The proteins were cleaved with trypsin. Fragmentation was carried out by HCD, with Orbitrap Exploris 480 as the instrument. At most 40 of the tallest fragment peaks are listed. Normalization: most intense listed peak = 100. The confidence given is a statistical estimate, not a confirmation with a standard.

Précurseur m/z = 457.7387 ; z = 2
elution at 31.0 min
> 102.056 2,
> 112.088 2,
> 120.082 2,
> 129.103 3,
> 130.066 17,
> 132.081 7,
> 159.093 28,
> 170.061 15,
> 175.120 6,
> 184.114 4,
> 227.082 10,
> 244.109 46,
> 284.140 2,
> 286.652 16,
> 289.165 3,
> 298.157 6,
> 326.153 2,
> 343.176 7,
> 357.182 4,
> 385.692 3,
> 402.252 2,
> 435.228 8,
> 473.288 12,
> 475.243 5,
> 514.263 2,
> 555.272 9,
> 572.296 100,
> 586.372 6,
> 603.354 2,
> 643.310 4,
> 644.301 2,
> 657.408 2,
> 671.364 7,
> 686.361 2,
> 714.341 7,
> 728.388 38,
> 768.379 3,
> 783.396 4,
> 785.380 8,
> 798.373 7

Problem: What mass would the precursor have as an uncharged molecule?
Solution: 913.463 Da, found by subtracting 1.00728 from the m/z and multiplying the difference by 2.

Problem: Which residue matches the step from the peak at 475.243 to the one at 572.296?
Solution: Gap: 97.053 | Match: proline (P) | Residue mass: 97.053

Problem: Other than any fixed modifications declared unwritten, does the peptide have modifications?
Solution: No, none.

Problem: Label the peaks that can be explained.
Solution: 112.088 -> immonium R-17, 159.093 -> immonium W, 175.120 -> y1, 244.109 -> b2, 284.140 -> internal PW, 286.652 -> y4^2, 289.165 -> y2, 343.176 -> b3, 475.243 -> y3, 555.272 -> y4-17, 572.296 -> y4, 671.364 -> y5, 728.388 -> y6

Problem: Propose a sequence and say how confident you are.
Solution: WGVPWNR
Match confidence: 99%

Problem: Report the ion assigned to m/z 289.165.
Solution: m/z 289.165 represents y2, namely the last 2 residues (NR), charge 1+.

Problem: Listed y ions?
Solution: y1, y2, y3, y4, y5 and y6.